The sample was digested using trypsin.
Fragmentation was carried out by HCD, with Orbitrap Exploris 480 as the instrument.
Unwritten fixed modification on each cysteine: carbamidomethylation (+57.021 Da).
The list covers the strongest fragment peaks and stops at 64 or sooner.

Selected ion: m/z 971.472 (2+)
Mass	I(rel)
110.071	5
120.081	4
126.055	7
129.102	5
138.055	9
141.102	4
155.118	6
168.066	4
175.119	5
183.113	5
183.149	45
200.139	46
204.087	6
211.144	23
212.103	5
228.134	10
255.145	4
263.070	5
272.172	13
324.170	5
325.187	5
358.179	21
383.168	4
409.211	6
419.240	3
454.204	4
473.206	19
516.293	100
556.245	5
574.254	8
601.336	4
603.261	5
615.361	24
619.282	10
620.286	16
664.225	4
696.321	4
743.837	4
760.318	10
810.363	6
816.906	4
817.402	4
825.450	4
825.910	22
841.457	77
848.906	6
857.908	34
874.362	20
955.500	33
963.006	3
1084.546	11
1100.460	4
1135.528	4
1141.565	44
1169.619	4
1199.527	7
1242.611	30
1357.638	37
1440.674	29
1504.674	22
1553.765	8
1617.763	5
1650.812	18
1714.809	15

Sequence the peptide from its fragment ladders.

From precursor m/z 971.472 and charge 2+, the neutral mass comes to 1940.929 Da.

The y ladder begins at 19.018 (water plus a proton) and is read from the C-terminus:
y1 175.119: +156.101 = R
y2 272.172: +97.053 = P
y3 419.240: +147.068 = F
y4 516.293: +97.053 = P
y5 615.361: +99.068 = V
y7 841.457: +226.096 = a gap (could be E + P, in either order)
y8 955.500: +114.043 = N
y9 1084.546: +129.046 = E
y10 1141.565: +57.019 = G
y11 1242.611: +101.046 = T
y12 1357.638: +115.027 = D
y13 1504.674: +147.036 = M(+15.99)
y14 1617.763: +113.089 = L/I
y15 1714.809: +97.046 = P
Whole peptide (MH+) minus the last y ion: 227.13 = a gap (could be A + R, or L/I + N, or Q + V, in either order)

b-ion ladder, read starting at the N-terminus, from a single proton (1.007):
b2 228.134: +227.127 = a gap (could be A + R, or L/I + N, or Q + V, in either order)
b3 325.187: +97.053 = P

Partial sequence: <227.127>PLM[+15.9949]DTGEN<226.096>VPFPR. Mass does not tell L from I, so L stands for either.

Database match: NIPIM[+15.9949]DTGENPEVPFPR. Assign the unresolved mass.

NI accounts for the 227.127 gap (calc. 227.127).
PE accounts for the 226.096 gap (calc. 226.095).
Total: 1940.930 Da calculated, 1940.929 Da from the precursor.

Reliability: 0.99
Peaks accounted for: 120.08 = Imm-F | 175.12 = y1 | 183.15 = int IP-CO | 200.14 = a2 | 211.14 = int IP | 212.10 = int NP | 228.13 = b2 | 255.15 = y2-NH3 | 263.07 = int M[+15.9949]D | 272.17 = y2 | 325.19 = b3 | 358.18 = int PIM[+15.9949] | 419.24 = y3 | 473.21 = int PIM[+15.9949]D | 516.29 = y4 | 574.25 = int PIM[+15.9949]DT | 615.36 = y5 | 743.84 = y13-H2O^2+ | 825.91 = y15-CH4SO^2+ | 841.46 = y7 | 848.91 = y15-H2O^2+ | 857.91 = y15^2+ | 955.50 = y8 | 1084.55 = y9 | 1141.57 = y10 | 1242.61 = y11 | 1357.64 = y12 | 1440.67 = y13-CH4SO | 1504.67 = y13 | 1553.77 = y14-CH4SO | 1617.76 = y14 | 1650.81 = y15-CH4SO | 1714.81 = y15